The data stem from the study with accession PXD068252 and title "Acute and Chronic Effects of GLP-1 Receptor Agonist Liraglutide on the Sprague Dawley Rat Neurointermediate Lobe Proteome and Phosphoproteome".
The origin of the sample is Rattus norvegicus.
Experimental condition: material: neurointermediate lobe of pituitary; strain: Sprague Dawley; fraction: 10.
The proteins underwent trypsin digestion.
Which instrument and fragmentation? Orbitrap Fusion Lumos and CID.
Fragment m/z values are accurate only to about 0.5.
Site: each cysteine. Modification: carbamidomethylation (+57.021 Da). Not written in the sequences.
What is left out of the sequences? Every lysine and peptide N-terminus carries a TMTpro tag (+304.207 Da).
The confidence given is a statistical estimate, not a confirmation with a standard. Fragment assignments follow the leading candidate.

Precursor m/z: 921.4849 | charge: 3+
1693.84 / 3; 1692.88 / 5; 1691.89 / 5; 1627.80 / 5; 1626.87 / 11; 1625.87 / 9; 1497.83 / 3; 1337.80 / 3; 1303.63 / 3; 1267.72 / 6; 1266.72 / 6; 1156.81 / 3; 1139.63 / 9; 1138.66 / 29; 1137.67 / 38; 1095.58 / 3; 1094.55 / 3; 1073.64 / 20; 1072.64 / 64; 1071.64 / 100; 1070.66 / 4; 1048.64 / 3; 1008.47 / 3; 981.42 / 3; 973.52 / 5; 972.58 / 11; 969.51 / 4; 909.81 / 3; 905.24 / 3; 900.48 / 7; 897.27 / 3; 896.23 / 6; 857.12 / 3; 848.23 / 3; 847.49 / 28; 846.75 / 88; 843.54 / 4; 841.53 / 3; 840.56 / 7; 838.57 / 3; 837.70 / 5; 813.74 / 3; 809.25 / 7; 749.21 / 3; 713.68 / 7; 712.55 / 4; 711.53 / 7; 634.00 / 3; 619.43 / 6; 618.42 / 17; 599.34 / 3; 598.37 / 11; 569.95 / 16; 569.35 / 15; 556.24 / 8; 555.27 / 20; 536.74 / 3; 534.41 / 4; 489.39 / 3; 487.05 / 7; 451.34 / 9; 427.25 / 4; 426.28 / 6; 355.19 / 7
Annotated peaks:
1071.64,b_7
846.75,y_12++
1072.64,b_7 isotope
1137.67,y_7
1138.66,y_7 isotope
618.42,b_3
569.35,y_7++
598.37,y_2
972.58,b_6
1625.87,b_12
451.34,y_1
840.56,y_4
711.53,y_3
619.43,b_3 isotope
1266.72,y_8
896.23,y_13++
1267.72,y_8 isotope
1691.89,y_12
1692.88,y_12 isotope
973.52,b_6 isotope
843.54,b_5
712.55,y_3 isotope
969.51,y_5
1337.80,y_9
1156.81,b_18++
489.39,b_2
841.53,y_4 isotope
634.00,y_8++
599.34,y_2 isotope
Plausible peptides:
1) LAEPQEVPQEAEPAEELM(+15.99)K: 99%
PTMs: oxidation on M18
Formula: C108[13C]14H198N24[15N]4O41S
Calculated mass: 2761.4341 Da
Error: -0.4 ppm
Intensity explained: 68%